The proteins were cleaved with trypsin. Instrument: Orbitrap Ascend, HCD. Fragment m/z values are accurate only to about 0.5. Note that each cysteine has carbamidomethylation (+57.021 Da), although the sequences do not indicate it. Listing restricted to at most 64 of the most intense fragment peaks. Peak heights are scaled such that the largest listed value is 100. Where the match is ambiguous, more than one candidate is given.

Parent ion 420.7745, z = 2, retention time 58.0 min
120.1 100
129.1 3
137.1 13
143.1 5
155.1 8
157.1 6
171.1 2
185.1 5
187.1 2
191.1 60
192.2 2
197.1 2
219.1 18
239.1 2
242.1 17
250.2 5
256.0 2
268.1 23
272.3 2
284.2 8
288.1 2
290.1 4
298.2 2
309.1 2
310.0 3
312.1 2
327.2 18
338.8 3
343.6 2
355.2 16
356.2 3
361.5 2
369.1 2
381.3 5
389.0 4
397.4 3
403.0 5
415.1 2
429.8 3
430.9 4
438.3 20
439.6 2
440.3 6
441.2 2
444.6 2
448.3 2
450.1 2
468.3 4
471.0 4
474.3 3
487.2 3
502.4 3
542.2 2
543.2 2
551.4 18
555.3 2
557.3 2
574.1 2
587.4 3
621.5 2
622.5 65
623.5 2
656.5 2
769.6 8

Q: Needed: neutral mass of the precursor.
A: The expression (m/z − 1.00728) × 2 evaluates to 839.534 Da.

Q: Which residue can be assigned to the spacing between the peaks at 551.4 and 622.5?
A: The gap equals 71.1 and corresponds to alanine (A), which has a residue mass of 71.0.

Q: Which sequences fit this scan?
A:
1. AFALGILK[Label:13C(6)15N(2)] | 0.99

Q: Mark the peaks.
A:
mz,ion
120.1,imm. F
622.5,y6+
191.1,a2+
268.1,y2+
438.3,y4+
551.4,y5+
219.1,b2+
137.1,y1-H2O+
155.1,y1+
769.6,y7+
250.2,y2-H2O+
381.3,y3+
290.1,b3+
623.5,y6+ iso1

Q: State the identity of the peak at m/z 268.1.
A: m/z 268.1 is due to y2+, that is, the last 2 residues (LK), charge 1+.

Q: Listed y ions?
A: y1, y2, y3, y4, y5, y6 and y7.